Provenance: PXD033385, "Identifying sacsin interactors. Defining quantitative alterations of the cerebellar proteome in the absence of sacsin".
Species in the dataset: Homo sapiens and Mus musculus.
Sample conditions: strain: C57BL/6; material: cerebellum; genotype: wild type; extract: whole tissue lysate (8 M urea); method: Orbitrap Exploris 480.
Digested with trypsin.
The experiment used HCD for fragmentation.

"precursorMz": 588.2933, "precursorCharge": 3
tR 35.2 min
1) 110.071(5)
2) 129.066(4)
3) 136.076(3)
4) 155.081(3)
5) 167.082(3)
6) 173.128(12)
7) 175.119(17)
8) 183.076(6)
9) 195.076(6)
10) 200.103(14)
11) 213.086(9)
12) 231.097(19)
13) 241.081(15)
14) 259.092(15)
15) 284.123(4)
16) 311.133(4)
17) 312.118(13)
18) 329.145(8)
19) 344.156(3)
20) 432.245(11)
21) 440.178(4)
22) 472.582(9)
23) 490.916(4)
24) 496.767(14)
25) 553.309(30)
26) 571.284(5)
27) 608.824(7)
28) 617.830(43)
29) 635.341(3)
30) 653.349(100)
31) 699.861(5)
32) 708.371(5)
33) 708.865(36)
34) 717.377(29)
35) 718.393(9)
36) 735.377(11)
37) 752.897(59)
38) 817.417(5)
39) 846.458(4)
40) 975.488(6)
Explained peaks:
| m/z | ion |
|---|---|
| 653.349 | y(10)++ |
| 752.897 | y(12)++ |
| 617.830 | y(9)++ |
| 708.865 | y(11)-NH3++ |
| 553.309 | y(8)++ |
| 717.377 | y(11)++ |
| 231.097 | a(2) |
| 175.119 | y(1) |
| 241.081 | b(2)-H2O |
| 259.092 | b(2) |
| 200.103 | internal AQ |
| 496.767 | y(7)++ |
| 312.118 | b(3)-H2O |
| 432.245 | y(6)++ |
| 718.393 | y(5)-NH3 |
| 329.145 | internal EAQ |
| 608.824 | y(9)-H2O++ |
| 817.417 | y(13)++ |
| 708.371 | y(11)-H2O++ |
| 440.178 | b(4)-H2O |
| 311.133 | internal EAQ-H2O |
| 846.458 | y(6)-NH3 |
| 136.076 | imm. Y |
Sequence: EEAQAEIEQYRLQR, almost certain
Intensity explained: 82%; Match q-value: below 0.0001; Measured neutral mass: 1761.858 Da; Stretches of unproven order: Q9-Q13